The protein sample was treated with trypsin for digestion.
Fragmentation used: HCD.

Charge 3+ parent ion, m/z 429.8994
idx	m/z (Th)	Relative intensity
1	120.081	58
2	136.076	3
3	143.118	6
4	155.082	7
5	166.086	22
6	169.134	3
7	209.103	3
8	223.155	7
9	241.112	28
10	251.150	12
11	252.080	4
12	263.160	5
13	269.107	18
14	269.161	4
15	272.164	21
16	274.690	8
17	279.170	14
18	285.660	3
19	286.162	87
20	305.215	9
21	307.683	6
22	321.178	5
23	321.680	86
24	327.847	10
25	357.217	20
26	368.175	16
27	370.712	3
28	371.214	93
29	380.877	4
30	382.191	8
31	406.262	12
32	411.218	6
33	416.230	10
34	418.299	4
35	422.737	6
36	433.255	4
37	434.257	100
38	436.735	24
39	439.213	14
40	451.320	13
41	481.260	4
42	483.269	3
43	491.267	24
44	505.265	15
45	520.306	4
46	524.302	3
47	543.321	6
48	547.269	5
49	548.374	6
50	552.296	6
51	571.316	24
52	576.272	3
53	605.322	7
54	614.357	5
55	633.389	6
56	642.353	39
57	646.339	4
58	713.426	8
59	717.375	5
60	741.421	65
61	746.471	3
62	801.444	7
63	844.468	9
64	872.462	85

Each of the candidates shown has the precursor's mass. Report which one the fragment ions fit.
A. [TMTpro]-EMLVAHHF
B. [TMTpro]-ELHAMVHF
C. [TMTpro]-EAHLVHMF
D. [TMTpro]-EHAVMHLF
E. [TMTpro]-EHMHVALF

Option D, [TMTpro]-EHAVMHLF.

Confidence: almost certain
Peak assignments:
166.086	y1
279.170	y2
416.230	y3
547.269	y4
646.339	y5
717.375	y6
434.257	b1
571.316	b2
286.162	b2²⁺
642.353	b3
321.680	b3²⁺
741.421	b4
371.214	b4²⁺
872.462	b5
436.735	b5²⁺
505.265	b6²⁺
406.262	a1
543.321	a2
614.357	a3
713.426	a4
844.468	a5
209.103	int HA
223.155	int HL-CO
241.112	int MH-CO
251.150	int HL
269.107	int MH
368.175	int VMH
382.191	int MHL
439.213	int HAVM
481.260	int VMHL
120.081	immonium F
305.215	whole tag